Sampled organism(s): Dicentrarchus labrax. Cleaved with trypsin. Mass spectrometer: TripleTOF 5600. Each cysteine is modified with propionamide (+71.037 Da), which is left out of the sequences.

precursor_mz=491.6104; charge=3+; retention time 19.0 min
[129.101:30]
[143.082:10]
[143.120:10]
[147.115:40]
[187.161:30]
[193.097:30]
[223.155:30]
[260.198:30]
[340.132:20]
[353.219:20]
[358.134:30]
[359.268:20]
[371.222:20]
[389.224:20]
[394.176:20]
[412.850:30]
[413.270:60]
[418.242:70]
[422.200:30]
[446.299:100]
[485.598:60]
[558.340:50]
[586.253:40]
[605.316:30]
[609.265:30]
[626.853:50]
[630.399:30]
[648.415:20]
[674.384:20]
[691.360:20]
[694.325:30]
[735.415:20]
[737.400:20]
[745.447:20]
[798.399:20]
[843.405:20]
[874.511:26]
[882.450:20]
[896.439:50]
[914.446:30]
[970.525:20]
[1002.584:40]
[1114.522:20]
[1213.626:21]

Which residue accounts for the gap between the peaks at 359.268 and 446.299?
Difference 87.031, in line with serine (S) (residue mass 87.032).

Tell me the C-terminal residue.
Lysine, symbol K.

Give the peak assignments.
[(147.115, "y1 +K"), (260.198, "y2 +L"), (359.268, "y3 +V"), (446.299, "y4 +S"), (745.447, "y7 +DAI"), (1002.584, "y9 +KE"), (558.340, "y10(2+) +I"), (843.405, "b7"), (422.200, "b7(2+)"), (914.446, "b8 +A"), (1213.626, "b11 +ISV"), (129.101, "y1-H2O"), (896.439, "b8-H2O"), (193.097, "a2")]

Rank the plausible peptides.
GYHIKEDAISVLK [firm]

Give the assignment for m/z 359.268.
The m/z 359.268 peak is y3, meaning the last 3 residues (VLK), charge 1+.

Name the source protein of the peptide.
Nebulin (NEB, A0A8C4F3W3), residues 3659 to 3671.